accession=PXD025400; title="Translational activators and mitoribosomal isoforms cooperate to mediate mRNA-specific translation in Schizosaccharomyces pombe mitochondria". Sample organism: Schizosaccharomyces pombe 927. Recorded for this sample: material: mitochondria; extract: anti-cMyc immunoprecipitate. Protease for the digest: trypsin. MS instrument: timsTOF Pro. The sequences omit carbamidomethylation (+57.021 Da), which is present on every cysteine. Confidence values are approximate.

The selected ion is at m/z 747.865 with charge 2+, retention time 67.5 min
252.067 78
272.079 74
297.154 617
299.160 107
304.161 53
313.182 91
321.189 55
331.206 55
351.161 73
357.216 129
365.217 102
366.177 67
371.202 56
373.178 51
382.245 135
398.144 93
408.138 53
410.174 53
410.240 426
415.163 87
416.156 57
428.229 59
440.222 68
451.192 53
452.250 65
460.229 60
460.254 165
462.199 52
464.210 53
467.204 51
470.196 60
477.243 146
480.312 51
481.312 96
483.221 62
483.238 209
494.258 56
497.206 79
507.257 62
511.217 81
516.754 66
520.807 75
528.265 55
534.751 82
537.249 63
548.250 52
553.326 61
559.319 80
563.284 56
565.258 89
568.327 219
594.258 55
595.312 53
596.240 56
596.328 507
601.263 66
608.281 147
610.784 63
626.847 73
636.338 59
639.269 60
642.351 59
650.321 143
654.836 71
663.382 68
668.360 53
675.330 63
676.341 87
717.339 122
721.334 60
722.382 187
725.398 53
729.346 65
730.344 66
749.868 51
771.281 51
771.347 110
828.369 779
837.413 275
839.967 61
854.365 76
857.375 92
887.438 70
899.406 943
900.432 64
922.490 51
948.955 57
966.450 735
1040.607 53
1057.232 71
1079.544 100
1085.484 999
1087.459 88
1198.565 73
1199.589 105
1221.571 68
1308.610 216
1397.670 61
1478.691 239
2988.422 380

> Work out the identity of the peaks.
1085.48: y10; 899.41: y9; 828.37: y8; 297.15: b3; 596.33: b5; 410.24: b4; 568.33: a5; 1308.61: y12-H2O; 608.28: y6; 477.24: y5; 650.32: b6-NH3; 382.25: a4; 771.35: y7; 1198.57: y11; 887.44: b8; 1397.67: y13; 428.23: int. QIW; 373.18: y4-NH3

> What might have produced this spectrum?
PAQIWAGYMSSAGR (confidence 99%)

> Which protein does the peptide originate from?
NADPH-dependent 1-acyldihydroxyacetone phosphate reductase (ayr1, Q09851), residues 251 to 264.

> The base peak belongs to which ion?
Ion y10 is the peak at m/z 1085.484: the last 10 residues (WAGYMSSAGR), charge 1+.